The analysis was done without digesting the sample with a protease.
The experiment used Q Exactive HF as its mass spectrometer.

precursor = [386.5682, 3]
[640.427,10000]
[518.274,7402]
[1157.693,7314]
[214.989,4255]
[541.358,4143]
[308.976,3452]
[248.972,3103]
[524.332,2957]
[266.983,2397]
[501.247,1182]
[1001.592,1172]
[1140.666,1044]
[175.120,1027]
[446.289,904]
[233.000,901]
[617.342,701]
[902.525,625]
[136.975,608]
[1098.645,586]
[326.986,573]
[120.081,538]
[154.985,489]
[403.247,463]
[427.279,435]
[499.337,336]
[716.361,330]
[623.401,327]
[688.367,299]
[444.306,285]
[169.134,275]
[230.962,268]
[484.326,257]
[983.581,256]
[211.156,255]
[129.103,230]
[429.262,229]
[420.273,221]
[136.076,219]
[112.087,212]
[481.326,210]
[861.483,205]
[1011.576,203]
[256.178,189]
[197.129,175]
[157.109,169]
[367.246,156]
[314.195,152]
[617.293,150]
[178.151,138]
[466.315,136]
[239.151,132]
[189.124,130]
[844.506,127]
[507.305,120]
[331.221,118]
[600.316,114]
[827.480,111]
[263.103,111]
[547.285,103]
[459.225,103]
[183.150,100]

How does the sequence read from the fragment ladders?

The neutral mass of the precursor (m/z 386.5682, 3+) is 1156.683 Da.

y ladder as read from the C-terminus, with water plus a proton (19.018) as the base:
y1 175.120: +156.102 = R
y2 331.221: +156.101 = R
y3 444.306: +113.085 = L/I
y4 541.358: +97.052 = P
y5 640.427: +99.069 = V
y7 902.525: +262.098 = a gap consistent with D + F, or M + M
y8 1001.592: +99.067 = V
From the last y ion to the intact peptide (MH+): 156.10 = R

b fragments, read from the N-terminus, starting with one proton (1.007):
b2 256.178: +255.171 = a gap consistent with R + V
b3 403.247: +147.069 = F
b4 518.274: +115.027 = D
b5 617.342: +99.068 = V
b7 827.480: +210.138 = a gap consistent with L/I + P
b8 983.581: +156.101 = R
From the last b ion to the whole peptide (MH+ - H2O): 156.10 = R

Sequence matched: RVFDVPIRR (theoretical mass 1156.683 Da). Telling L from I takes more than these masses.

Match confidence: firm
Peak identities: 175.12: y1, 331.22: y2, 444.31: y3, 541.36: y4, 640.43: y5, 902.53: y7, 1001.59: y8, 256.18: b2, 403.25: b3, 518.27: b4, 617.34: b5, 827.48: b7, 983.58: b8, 157.11: y1-H2O, 314.20: y2-NH3, 427.28: y3-NH3, 524.33: y4-NH3, 623.40: y5-NH3, 239.15: b2-NH3, 501.25: b4-NH3, 600.32: b5-NH3, 1157.69: prec, 169.13: internal VP-CO, 197.13: internal VP, 263.10: internal FD, 367.25: internal PIR, 459.23: internal FDVP, 466.32: internal VPIR, 112.09: imm(R-NH3), 120.08: imm(F)